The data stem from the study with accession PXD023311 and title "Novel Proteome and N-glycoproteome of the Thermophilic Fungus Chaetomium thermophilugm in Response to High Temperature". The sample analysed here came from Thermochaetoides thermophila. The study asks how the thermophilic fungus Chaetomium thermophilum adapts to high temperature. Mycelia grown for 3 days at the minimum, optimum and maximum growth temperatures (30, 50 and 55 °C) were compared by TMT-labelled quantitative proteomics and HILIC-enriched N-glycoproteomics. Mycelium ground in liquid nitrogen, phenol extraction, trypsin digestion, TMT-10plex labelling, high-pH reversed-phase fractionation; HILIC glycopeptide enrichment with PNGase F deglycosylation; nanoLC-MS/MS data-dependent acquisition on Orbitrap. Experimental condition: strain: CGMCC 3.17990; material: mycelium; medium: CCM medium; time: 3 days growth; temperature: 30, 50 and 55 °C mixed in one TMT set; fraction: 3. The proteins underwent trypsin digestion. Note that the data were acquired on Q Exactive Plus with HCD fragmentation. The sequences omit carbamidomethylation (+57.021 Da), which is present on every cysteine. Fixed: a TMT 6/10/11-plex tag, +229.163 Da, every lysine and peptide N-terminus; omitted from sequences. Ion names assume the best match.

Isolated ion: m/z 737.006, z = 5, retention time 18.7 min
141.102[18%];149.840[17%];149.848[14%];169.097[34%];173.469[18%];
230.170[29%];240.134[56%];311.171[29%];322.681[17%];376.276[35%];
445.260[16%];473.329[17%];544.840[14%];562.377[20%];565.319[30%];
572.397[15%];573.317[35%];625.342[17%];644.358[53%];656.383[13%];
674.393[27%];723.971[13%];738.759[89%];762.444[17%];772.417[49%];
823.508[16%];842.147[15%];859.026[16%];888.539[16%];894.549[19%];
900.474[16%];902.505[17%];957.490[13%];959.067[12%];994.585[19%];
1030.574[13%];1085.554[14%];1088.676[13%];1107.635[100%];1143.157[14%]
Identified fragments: 376.276: y1, 1088.676: y5, 544.840: y5(2+), 823.508: y8(2+), 859.026: y9(2+), 894.549: y10(2+), 959.067: y11(2+), 994.585: y12(2+), 1107.635: y14(2+), 738.759: y14(3+), 1143.157: y15(2+), 762.444: y15(3+), 842.147: y18(3+), 445.260: b2, 573.317: b3, 644.358: b4, 772.417: b5, 900.474: b6, 957.490: b7, 1085.554: b8, 141.102: int. AP-28, 169.097: int. AP, 240.134: int. APA, 311.171: int. APAA, 230.170: tag ion
ID: SQQAQQGQAPAAAPQ(deam)AEAAAEKPKEEK at M+1 (probable, 90%)
Calculated monoisotopic mass: 3678.9988 Da | Bonds covered: 17 of 26 | Protein: Polyadenylate-binding protein (CTHT_0042990, G0SAP2) | Residues: 745-771 | Neutral mass: 3679.994 Da (M+1 peak) | Stretches of unproven order: S1-Q2, P10-A12, P14-Q15, A20-K22, P23-E26